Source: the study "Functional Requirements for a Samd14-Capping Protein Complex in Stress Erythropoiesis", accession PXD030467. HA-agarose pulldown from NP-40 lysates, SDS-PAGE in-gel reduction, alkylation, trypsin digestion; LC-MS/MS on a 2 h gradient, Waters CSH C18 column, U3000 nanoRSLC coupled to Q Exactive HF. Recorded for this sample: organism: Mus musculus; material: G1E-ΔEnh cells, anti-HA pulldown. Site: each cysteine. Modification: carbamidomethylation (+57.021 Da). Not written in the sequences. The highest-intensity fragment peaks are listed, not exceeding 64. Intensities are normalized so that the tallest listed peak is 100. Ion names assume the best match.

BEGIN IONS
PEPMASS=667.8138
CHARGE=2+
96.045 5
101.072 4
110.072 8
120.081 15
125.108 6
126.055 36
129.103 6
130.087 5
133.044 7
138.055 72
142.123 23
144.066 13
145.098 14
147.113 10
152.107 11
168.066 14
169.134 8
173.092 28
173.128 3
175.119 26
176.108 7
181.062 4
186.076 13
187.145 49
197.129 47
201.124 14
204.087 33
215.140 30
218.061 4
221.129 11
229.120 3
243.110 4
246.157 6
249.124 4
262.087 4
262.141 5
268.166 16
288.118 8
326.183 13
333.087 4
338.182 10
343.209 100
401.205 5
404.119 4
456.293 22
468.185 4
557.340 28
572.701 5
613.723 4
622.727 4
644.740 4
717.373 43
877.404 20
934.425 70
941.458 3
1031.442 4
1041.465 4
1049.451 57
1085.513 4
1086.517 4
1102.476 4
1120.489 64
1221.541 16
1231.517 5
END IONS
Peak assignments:
343.209 y3
934.425 y8
1120.489 y10
1049.451 y9
187.145 a2
197.129 b2-H2O
717.373 y6
215.140 b2
557.340 y5
173.092 internal TA
175.119 y1
456.293 y4
877.404 y7
268.166 b3-H2O
1221.541 y11
145.098 internal TA-CO
326.183 y3-NH3
288.118 internal TAD
133.044 C(cam) immonium
246.157 y2
401.205 b4
333.087 internal DGC
1102.476 y10-H2O
218.061 internal GC
404.119 internal ADGC
1031.442 y9-H2O
262.087 internal CT
Best candidate: LTADGCCTLPAR - 0.99
PTMs: only the fixed ones | Error: +0.9 ppm | Neutral mass: 1333.613 Da | Residues the ladder does not order: none